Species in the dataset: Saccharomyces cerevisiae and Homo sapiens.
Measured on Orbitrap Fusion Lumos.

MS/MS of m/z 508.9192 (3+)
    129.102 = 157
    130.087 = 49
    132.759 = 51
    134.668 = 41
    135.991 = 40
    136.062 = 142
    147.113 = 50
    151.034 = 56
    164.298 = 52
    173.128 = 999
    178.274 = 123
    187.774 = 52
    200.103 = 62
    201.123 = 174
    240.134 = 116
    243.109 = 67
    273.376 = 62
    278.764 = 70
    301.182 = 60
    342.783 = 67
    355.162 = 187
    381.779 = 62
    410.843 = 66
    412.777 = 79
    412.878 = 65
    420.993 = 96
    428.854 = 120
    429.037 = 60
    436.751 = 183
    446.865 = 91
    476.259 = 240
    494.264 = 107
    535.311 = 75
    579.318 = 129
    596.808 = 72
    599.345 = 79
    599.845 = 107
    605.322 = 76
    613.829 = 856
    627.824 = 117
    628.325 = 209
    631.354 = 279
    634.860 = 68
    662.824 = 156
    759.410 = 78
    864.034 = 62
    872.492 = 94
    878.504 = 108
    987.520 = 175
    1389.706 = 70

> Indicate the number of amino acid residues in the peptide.
Its length is 13 residues.

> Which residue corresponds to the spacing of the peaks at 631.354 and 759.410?
Spacing 128.056 -> glutamine (Q), residue mass 128.059.

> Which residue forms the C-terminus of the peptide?
Lysine [K].

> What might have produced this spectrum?
SLS[Phospho]GLDLQNQNKK [very strong]

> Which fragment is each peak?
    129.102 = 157 y1-H2O
    130.087 = 49 y1-NH3
    132.759 = 51 n/a
    134.668 = 41 n/a
    135.991 = 40 n/a
    136.062 = 142 n/a
    147.113 = 50 y1
    151.034 = 56 n/a
    164.298 = 52 n/a
    173.128 = 999 a2
    178.274 = 123 n/a
    187.774 = 52 n/a
    200.103 = 62 n/a
    201.123 = 174 b2
    240.134 = 116 n/a
    243.109 = 67 internal-QN
    273.376 = 62 n/a
    278.764 = 70 n/a
    301.182 = 60 n/a
    342.783 = 67 n/a
    355.162 = 187 n/a
    381.779 = 62 n/a
    410.843 = 66 n/a
    412.777 = 79 n/a
    412.878 = 65 n/a
    420.993 = 96 n/a
    428.854 = 120 n/a
    429.037 = 60 n/a
    436.751 = 183 y7²⁺
    446.865 = 91 n/a
    476.259 = 240 precursor-H3PO4³⁺
    494.264 = 107 y8²⁺
    535.311 = 75 n/a
    579.318 = 129 y10²⁺
    596.808 = 72 n/a
    599.345 = 79 n/a
    599.845 = 107 n/a
    605.322 = 76 n/a
    613.829 = 856 y11-H3PO4²⁺
    627.824 = 117 n/a
    628.325 = 209 n/a
    631.354 = 279 y5
    634.860 = 68 n/a
    662.824 = 156 n/a
    759.410 = 78 y6
    864.034 = 62 n/a
    872.492 = 94 y7
    878.504 = 108 n/a
    987.520 = 175 y8
    1389.706 = 70 n/a